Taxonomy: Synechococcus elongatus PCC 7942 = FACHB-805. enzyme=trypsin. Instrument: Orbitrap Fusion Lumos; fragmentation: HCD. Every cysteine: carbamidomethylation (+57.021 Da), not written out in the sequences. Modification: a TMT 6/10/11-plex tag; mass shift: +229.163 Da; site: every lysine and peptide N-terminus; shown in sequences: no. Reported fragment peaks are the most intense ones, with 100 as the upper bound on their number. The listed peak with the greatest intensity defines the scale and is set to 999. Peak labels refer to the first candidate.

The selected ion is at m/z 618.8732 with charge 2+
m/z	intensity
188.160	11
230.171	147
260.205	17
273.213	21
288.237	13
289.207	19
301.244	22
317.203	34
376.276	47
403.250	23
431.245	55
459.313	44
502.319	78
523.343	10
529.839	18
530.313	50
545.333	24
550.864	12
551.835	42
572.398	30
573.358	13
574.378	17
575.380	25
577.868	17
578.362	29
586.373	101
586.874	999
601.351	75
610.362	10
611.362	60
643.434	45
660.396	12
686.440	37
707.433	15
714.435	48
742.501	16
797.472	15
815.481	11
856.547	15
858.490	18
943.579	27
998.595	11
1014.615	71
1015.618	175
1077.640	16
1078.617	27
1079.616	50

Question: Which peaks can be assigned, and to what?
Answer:
* 376.276 = y1
* 707.433 = y4
* 317.203 = b1
* 431.245 = b2
* 530.313 = b3
* 601.351 = b4
* 714.435 = b5
* 459.313 = y2-CH4SO
* 572.398 = y3-CH4SO
* 643.434 = y4-CH4SO
* 742.501 = y5-CH4SO
* 856.547 = y6-CH4SO
* 797.472 = b6-CH4SO
* 289.207 = a1
* 403.250 = a2
* 502.319 = a3
* 573.358 = a4
* 686.440 = a5
* 586.874 = parent-CH4SO²⁺
* 610.362 = parent-NH3²⁺
* 230.171 = intact tag

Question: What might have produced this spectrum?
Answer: SNVALM(+15.99)K (confidence 0.99)

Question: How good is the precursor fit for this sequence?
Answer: Calculation gives m/z 618.8729, hence an error of +0.4 ppm.